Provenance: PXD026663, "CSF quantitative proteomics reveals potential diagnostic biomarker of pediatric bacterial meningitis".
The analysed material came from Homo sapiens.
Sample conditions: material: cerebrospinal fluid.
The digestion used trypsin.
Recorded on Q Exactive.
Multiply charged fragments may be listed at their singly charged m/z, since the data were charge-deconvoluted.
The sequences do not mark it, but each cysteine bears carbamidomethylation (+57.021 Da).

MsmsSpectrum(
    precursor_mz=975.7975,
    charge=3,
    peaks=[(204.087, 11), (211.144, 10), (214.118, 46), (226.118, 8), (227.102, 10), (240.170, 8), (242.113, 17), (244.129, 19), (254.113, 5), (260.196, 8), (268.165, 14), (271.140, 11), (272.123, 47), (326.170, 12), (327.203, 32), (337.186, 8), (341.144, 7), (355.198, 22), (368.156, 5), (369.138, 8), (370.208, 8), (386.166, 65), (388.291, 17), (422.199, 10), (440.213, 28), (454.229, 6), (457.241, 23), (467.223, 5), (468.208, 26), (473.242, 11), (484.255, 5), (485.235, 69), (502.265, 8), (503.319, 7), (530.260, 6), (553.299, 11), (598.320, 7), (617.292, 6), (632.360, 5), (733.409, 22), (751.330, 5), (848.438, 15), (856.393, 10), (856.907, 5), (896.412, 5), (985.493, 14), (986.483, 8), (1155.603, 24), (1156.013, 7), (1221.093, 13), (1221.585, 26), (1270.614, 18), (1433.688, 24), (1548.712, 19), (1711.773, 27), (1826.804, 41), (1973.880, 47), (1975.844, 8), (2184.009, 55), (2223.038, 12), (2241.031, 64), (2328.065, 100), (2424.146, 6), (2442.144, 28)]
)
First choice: N[Deamidated]GVNVISGPIFDYDYDGLHDTEDKIK (confidence 50%); or NGVN[Deamidated]VISGPIFDYDYDGLHDTEDKIK (confidence 40%)
Protein: Autotaxin (ENPP2, Q13822)
Matched peaks for the first candidate: 260.196 -> y2; 388.291 -> y3; 503.319 -> y4; 632.360 -> y5; 733.409 -> y6; 848.438 -> y7; 985.493 -> y8; 1155.603 -> y10; 1270.614 -> y11; 1433.688 -> y12; 1548.712 -> y13; 1711.773 -> y14; 856.393 -> y14++; 1826.804 -> y15; 1973.880 -> y16; 2184.009 -> y18; 2241.031 -> y19; 2328.065 -> y20; 272.123 -> b3; 386.166 -> b4; 485.235 -> b5; 598.320 -> b6; 2223.038 -> y19-H2O; 1156.013 -> y20-NH3++; 254.113 -> b3-H2O; 368.156 -> b4-H2O; 369.138 -> b4-NH3; 467.223 -> b5-H2O; 468.208 -> b5-NH3; 244.129 -> a3; 457.241 -> a5; 211.144 -> int. PI; 214.118 -> int. VN; 242.113 -> int. SGP; 268.165 -> int. GPI; 271.140 -> int. GVN; 327.203 -> int. NVI; 355.198 -> int. ISGP; 370.208 -> int. GVNV; 473.242 -> int. PIFD; 751.330 -> int. PIFDYD